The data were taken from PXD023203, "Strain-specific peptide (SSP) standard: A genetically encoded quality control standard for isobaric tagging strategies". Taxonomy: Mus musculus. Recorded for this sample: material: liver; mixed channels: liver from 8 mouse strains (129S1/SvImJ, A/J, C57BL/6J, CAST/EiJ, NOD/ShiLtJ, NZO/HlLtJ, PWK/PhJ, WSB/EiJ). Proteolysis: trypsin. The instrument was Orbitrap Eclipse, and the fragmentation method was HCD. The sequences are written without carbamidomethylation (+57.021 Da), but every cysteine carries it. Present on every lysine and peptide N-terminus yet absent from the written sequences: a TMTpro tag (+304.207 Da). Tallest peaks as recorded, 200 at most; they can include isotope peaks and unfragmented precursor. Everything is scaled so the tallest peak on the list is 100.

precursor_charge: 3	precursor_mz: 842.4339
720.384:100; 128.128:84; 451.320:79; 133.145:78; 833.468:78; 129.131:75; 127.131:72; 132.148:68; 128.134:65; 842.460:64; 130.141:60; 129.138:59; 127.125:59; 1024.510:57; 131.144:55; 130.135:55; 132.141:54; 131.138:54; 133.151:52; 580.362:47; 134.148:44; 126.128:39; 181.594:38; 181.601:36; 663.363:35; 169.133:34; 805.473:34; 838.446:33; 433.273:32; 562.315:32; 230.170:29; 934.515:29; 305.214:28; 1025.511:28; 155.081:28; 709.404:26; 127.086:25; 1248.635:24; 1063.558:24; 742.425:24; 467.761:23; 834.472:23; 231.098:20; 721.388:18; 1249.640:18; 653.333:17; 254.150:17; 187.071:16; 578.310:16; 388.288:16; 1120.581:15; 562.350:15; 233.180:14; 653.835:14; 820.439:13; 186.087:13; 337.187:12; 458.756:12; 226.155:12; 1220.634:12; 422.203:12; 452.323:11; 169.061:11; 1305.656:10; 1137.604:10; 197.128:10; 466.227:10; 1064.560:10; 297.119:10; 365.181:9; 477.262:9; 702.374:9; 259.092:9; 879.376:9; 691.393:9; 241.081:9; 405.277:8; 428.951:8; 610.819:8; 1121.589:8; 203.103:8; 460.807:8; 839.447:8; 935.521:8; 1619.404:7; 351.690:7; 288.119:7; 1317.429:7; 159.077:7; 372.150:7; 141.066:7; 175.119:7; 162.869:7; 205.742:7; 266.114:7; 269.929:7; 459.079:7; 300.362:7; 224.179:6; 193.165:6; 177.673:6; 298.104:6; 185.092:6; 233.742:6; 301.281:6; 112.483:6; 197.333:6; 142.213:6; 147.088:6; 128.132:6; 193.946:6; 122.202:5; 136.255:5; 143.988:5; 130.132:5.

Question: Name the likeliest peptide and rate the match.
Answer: QETGITEGQGPVGEEEEK
Probability correct: 0.99

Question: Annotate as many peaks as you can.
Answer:
mz,ion
720.384,b4
128.128,reporter
451.320,y1
133.145,reporter
833.468,b5
129.131,reporter
127.131,reporter
132.148,reporter
128.134,reporter
130.141,reporter
129.138,reporter
127.125,reporter
1024.510,y6
131.144,reporter
130.135,reporter
132.141,reporter
131.138,reporter
133.151,reporter
580.362,y2
134.148,reporter
126.128,reporter
663.363,b3
169.133,internal PV-CO
805.473,a5
838.446,y4
433.273,b1
562.315,b2
934.515,b6
305.214,cleaved tag
1025.511,y6 isotope
155.081,internal GP
709.404,y3
127.086,internal GP-CO
1248.635,b9
1063.558,b7
834.472,b5 isotope
231.098,internal ET
721.388,b4 isotope
1249.640,b9 isotope
254.150,internal GPV
187.071,internal EG
1120.581,b8
562.350,y2-H2O
820.439,y4-H2O
186.087,internal GQ
1220.634,y8
452.323,y1 isotope
169.061,internal EG-H2O
1305.656,b10
197.128,internal PV
1064.560,b7 isotope
702.374,b4-H2O
259.092,internal EE
691.393,y3-H2O
241.081,internal EE-H2O
405.277,a1
610.819,y8²⁺
1121.589,b8 isotope
203.103,internal ET-CO
839.447,y4 isotope
935.521,b6 isotope
288.119,internal ETG
159.077,internal TG
372.150,internal EGQG
141.066,internal TG-H2O
128.132,reporter
130.132,reporter

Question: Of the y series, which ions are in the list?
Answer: y1, y2, y3, y4, y6 and y8.

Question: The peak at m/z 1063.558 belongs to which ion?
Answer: The peak at m/z 1063.558 comes from b7, that is, the first 7 residues (QETGITE), charge 1+.

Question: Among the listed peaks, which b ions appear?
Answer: b1, b2, b3, b4, b5, b6, b7, b8, b9 and b10.